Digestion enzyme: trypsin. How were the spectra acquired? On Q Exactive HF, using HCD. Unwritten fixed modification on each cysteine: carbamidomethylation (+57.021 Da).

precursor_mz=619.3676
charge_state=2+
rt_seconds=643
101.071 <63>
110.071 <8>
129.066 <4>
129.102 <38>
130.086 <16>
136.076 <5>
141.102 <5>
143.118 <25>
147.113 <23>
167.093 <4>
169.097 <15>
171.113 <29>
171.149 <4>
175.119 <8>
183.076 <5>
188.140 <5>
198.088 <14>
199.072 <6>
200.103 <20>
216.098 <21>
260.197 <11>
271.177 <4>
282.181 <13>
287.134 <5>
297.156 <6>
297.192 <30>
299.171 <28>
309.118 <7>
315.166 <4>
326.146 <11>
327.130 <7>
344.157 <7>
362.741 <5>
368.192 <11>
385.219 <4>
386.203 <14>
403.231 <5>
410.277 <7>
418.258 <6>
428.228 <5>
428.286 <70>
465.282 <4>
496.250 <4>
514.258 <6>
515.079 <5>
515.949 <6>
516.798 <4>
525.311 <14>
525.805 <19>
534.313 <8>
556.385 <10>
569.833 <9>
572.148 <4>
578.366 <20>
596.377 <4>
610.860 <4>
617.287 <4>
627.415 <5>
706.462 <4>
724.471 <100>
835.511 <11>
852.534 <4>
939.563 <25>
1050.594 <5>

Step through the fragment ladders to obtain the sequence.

Precursor (2+) at m/z 619.3676: neutral mass 1236.721 Da.

y ladder from the C-terminus, baseline water + proton = 19.018:
y1 147.113: +128.095 = K
y2 260.197: +113.084 = L/I
y4 428.286: +168.089 = maybe A + P; order not shown
y5 556.385: +128.099 = K
y6 627.415: +71.030 = A
y7 724.471: +97.056 = P
y8 852.534: +128.063 = Q
y9 939.563: +87.029 = S
Gap between the last y ion and the whole peptide (MH+): 298.16 = an unread stretch

b-ion ladder, read starting at the N-terminus, from a single proton (1.007):
b2 171.113: +170.106 = maybe A + V, or G + L/I; order not shown
b3 299.171: +128.058 = Q
b4 386.203: +87.032 = S
b5 514.258: +128.055 = Q

Sequence with mass gaps: {170.106}QSQPAK{168.089}LK. Leu and Ile weigh the same, so both are written L.

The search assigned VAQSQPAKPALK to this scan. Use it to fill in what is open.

The gap of 170.106 is VA, calculated 170.106.
The gap of 168.089 is PA, calculated 168.090.
Total: 1236.719 Da calculated, 1236.721 Da from the precursor.

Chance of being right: 0.99
Peak identities: 147.113 y1, 260.197 y2, 428.286 y4, 556.385 y5, 627.415 y6, 724.471 y7, 362.741 y7++, 852.534 y8, 939.563 y9, 534.313 y10++, 569.833 y11++, 171.113 b2, 299.171 b3, 386.203 b4, 514.258 b5, 129.102 y1-H2O, 130.086 y1-NH3, 410.277 y4-H2O, 835.511 y8-NH3, 418.258 y8-NH3++, 1050.594 y10-NH3, 525.311 y10-H2O++, 525.805 y10-NH3++, 368.192 b4-H2O, 496.250 b5-H2O, 143.118 a2, 271.177 a3, 610.860 parent-NH3++, 141.102 int(PA-CO), 169.097 int(PA), 198.088 int(QS-H2O), 200.103 int(AQ), 216.098 int(QS), 282.181 int(PAL), 287.134 int(AQS), 297.156 int(QPA), 297.192 int(PAK), 326.146 int(QSQ-H2O), 344.157 int(QSQ), 465.282 int(PAKPA), 578.366 int(PAKPAL), 101.071 immonium Q